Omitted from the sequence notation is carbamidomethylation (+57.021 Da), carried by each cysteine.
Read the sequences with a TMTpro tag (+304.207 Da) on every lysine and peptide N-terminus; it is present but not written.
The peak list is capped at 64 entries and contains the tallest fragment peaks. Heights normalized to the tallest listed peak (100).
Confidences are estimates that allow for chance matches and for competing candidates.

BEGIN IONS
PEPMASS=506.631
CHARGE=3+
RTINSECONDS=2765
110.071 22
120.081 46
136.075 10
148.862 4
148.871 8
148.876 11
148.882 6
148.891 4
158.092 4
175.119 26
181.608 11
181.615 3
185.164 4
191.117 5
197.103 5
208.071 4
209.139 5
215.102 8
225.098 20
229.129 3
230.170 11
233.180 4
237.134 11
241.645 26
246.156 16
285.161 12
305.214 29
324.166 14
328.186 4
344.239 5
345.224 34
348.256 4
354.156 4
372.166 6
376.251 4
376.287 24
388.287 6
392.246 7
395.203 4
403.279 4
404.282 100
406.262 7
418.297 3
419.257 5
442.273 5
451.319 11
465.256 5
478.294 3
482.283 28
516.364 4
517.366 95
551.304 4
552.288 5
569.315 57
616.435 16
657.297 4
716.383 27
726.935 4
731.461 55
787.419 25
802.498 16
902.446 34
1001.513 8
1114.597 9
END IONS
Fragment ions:
  175.119 y1
  246.156 y2
  345.224 y3
  482.283 y4
  241.645 y4^2+
  569.315 y5
  285.161 y5^2+
  716.383 y6
  787.419 y7
  902.446 y8
  1001.513 y9
  1114.597 y10
  404.282 b1
  517.366 b2
  616.435 b3
  731.461 b4
  802.498 b5
  158.092 y1-NH3
  229.129 y2-NH3
  465.256 y4-NH3
  551.304 y5-H2O
  552.288 y5-NH3
  376.287 a1
  197.103 SH-CO internal
  209.139 HV-CO internal
  215.102 VD internal
  225.098 SH internal
  237.134 HV internal
  324.166 SHV internal
  328.186 LVD internal
  354.156 FSH-H2O internal
  372.166 FSH internal
  395.203 SHVA internal
  110.071 Imm-H
  120.081 Imm-F
  305.214 cleaved tag
ID: VLVDAFSHVAR
Confidence in the match: 0.99
Chemical formula: C63[13C]7H113N17[15N]2O18 | Monoisotopic mass: 1516.8687 Da | Intensity explained: 83% | Bonds covered: 10 of 10 | Protein match: Regulation of nuclear pre-mRNA domain-containing protein 1B (RPRD1B, Q9NQG5) | Position in protein: 84-94 | Organism: Homo sapiens | Termini: one end was not made by the enzyme | Residues the ladder does not order: none

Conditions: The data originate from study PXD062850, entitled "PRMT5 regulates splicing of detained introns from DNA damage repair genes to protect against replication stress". Organism(s): Homo sapiens. The sample: material: Merkel cell carcinoma cells. The enzyme used for digestion was trypsin. MS/MS on Orbitrap Eclipse, fragmentation by HCD.